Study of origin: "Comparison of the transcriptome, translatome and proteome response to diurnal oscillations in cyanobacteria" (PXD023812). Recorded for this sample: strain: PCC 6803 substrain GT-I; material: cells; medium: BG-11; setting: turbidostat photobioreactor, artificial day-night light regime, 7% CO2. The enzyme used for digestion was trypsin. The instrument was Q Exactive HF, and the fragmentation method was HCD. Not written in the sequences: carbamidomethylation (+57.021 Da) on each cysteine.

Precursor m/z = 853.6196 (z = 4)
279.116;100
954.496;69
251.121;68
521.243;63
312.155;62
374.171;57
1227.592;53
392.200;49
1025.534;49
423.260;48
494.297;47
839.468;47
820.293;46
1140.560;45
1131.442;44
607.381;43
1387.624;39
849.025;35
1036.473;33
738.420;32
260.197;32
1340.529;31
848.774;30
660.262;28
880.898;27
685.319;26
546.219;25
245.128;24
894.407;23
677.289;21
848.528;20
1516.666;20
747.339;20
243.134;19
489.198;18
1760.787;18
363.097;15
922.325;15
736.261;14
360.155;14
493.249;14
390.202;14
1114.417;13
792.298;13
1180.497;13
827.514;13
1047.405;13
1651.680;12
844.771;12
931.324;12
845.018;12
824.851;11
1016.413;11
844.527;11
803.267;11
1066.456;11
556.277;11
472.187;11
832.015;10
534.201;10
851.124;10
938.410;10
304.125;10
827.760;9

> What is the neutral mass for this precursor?
The expression (m/z − 1.00728) × 4 evaluates to 3410.449 Da.

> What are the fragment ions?
mz,ion
260.197,y2 +LK
423.260,y3 +Y
494.297,y4 +A
607.381,y5 +L
738.420,y6 +M
839.468,y7 +T
954.496,y8 +D
1025.534,y9 +A
1140.560,y10 +D
1227.592,y11 +S
1387.624,y12 +C
1516.666,y13 +E
1760.787,y15 +PF
880.898,y15 2+
938.410,y16 2+ +D
1036.473,y18 2+ +PV
279.116,b2 +MF
392.200,b3 +I
521.243,b4 +E
747.339,b6 +PE
894.407,b7 +F
1066.456,b9 +GD
1180.497,b10 +N
1340.529,b11 +C
1651.680,b14 +PVD
251.121,a2
493.249,a4
243.134,int(IE)
245.128,int(PF)
312.155,int(PVD)
360.155,int(DPF)
363.097,int(CSD)
374.171,int(PEF)
390.202,int(FIE)
472.187,int(CPVD)
489.198,int(DPFE)
534.201,int(PFEC)
546.219,int(PEFGD)
556.277,int(PVDPF)
660.262,int(PEFGDN)
685.319,int(PVDPFE)
736.261,int(PFECSD)

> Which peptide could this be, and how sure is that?
MFIEPEFGDNCPVDPFECSDADTMLAYLK, probability 0.99

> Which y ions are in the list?
y2, y3, y4, y5, y6, y7, y8, y9, y10, y11, y12, y13, y15, y16 and y18.

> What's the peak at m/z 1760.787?
For m/z 1760.787, the assignment is y15: the last 15 residues (PFECSDADTMLAYLK), charge 1+.

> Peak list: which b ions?
b2, b3, b4, b6, b7, b9, b10, b11 and b14.

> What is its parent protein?
Peroxiredoxin sll1621 (sll1621, P73728), residues 145 to 173.